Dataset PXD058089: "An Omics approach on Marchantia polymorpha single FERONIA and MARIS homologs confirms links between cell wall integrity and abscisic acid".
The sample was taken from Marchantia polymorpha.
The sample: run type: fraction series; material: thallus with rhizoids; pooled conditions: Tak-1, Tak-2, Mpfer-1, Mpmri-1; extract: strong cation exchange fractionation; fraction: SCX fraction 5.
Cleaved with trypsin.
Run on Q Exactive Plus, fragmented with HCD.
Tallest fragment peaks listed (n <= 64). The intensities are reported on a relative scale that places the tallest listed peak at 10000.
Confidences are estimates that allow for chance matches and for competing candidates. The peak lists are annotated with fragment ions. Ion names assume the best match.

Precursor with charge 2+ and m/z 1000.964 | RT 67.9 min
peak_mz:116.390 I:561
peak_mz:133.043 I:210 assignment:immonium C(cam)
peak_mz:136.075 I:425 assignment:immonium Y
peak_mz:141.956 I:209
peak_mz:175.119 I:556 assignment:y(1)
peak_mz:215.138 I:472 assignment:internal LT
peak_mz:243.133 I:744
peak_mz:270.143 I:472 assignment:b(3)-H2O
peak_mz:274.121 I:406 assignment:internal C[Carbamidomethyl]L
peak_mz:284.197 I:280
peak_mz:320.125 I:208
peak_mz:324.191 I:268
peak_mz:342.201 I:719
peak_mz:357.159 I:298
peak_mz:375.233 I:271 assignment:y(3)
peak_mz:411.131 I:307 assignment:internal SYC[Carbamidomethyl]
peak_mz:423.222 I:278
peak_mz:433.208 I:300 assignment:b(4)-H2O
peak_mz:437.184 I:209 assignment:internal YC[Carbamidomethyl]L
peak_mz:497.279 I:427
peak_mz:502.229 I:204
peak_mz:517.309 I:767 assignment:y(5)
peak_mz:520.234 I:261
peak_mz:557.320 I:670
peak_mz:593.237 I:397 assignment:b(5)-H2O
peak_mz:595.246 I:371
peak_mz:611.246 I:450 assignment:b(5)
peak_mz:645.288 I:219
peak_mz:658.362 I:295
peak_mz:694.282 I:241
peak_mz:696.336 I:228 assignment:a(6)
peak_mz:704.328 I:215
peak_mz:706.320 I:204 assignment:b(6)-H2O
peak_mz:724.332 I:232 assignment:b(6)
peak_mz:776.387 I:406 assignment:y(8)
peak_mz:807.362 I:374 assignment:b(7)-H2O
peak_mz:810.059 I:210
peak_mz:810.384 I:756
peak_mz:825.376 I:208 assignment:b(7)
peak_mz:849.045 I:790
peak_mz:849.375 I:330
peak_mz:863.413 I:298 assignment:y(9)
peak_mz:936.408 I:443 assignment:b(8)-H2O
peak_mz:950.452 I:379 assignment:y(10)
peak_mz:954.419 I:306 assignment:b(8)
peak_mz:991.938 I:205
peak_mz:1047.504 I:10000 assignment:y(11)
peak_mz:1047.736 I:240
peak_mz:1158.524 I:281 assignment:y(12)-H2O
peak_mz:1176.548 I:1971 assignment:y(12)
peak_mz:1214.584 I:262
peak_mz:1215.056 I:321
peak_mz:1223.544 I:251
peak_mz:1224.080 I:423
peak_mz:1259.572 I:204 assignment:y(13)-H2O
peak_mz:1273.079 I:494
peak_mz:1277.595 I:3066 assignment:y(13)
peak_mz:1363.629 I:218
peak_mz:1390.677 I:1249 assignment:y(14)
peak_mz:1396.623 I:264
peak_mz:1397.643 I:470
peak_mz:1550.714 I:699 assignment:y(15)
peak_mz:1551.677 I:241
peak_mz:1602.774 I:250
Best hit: LSSYC[Carbamidomethyl]LTEPSSGSDAASLR, probability 99%
Modified residues: carbamidomethylation on C5; Formula: C82H133N23O33S; Monoisotopic mass: 1999.9157 Da; Matched intensity: 68%; Backbone bonds with an ion: 11 of 18; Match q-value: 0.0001; From protein: Acyl-CoA dehydrogenase (AXG93_960s1360, A0A176VF98); Protein positions: 174-192; Species: Marchantia polymorpha; Order not fixed by the main ion series: L1-Y4, G12-D14, S17-L18